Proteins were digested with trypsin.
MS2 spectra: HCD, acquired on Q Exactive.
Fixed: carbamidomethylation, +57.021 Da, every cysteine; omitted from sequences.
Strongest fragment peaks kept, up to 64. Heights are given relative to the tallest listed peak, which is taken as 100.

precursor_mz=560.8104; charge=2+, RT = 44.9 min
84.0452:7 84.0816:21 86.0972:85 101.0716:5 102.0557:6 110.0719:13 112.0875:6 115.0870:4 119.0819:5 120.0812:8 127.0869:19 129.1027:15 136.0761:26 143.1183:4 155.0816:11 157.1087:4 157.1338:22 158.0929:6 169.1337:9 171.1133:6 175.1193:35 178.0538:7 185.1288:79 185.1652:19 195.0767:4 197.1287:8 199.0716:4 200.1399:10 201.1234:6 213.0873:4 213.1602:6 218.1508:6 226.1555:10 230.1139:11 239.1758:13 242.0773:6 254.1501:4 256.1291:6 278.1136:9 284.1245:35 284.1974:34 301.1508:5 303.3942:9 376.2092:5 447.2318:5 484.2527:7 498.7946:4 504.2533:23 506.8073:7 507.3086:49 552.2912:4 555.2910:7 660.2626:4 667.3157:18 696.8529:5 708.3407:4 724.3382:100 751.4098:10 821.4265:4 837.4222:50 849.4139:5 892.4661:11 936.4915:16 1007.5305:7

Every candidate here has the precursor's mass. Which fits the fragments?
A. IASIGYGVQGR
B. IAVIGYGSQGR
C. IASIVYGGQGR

Candidate B.

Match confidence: near certain, 99%
Ion assignments: [(84.05, "imm Q-NH3"), (86.10, "imm L/I"), (101.07, "imm Q"), (112.09, "imm R-NH3"), (136.08, "imm Y"), (143.12, "internal-AV-CO"), (157.11, "y1-H2O"), (157.13, "a2"), (158.09, "y1-NH3"), (171.11, "internal-AV"), (175.12, "y1"), (185.13, "b2"), (185.17, "internal-VI-CO"), (213.16, "internal-VI"), (278.11, "internal-GYG"), (284.20, "b3"), (447.23, "y4"), (504.25, "y5"), (552.29, "p-NH3++"), (667.32, "y6"), (724.34, "y7"), (837.42, "y8"), (936.49, "y9"), (1007.53, "y10")]